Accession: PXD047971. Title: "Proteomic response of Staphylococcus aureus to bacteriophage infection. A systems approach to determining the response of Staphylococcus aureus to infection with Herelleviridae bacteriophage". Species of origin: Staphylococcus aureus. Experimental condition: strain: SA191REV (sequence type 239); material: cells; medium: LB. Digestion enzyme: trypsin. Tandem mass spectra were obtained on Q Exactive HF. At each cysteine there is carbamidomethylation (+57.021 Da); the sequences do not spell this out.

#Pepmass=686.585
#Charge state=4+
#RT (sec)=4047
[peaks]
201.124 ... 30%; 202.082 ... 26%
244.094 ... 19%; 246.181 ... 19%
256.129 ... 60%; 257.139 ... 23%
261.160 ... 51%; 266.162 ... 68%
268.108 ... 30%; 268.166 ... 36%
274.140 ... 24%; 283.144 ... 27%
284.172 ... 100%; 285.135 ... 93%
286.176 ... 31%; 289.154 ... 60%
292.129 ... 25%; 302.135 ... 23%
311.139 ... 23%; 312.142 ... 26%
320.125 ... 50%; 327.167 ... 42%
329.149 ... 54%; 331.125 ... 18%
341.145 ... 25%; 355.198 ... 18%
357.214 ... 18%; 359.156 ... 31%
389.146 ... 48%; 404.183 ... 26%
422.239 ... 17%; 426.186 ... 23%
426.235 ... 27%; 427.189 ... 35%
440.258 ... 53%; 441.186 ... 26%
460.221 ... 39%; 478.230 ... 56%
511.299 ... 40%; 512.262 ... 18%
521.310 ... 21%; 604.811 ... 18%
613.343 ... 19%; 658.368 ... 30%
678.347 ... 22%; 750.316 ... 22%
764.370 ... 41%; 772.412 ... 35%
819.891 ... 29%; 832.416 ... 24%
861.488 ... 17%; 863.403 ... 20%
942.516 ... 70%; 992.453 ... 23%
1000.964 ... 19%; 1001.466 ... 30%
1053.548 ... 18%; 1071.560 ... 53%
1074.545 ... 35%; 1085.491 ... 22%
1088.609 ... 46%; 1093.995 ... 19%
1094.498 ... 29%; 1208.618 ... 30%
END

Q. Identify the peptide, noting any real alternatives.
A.
1. IATATVGEGSSNQGDFHEGLNFAGVHK (confidence 99%)

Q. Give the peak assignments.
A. 284.172 y(2), 440.258 y(4), 511.299 y(5), 658.368 y(6), 772.412 y(7), 942.516 y(9), 1071.560 y(10), 1208.618 y(11), 604.811 y(11)^2, 678.347 y(12)^2, 764.370 y(14)^2, 1000.964 y(19)^2, 1093.995 y(21)^2, 286.176 b(3), 357.214 b(4), 266.162 y(2)-H2O, 1053.548 y(10)-H2O, 819.891 y(15)-NH3^2, 992.453 y(19)-NH3^2, 1085.491 y(21)-NH3^2, 268.166 b(3)-H2O, 244.094 int GEG, 256.129 int TAT-H2O, 274.140 int TAT, 320.125 int GDF, 331.125 int GEGS, 1001.466 y(19)^2 13C, 1094.498 y(21)^2 13C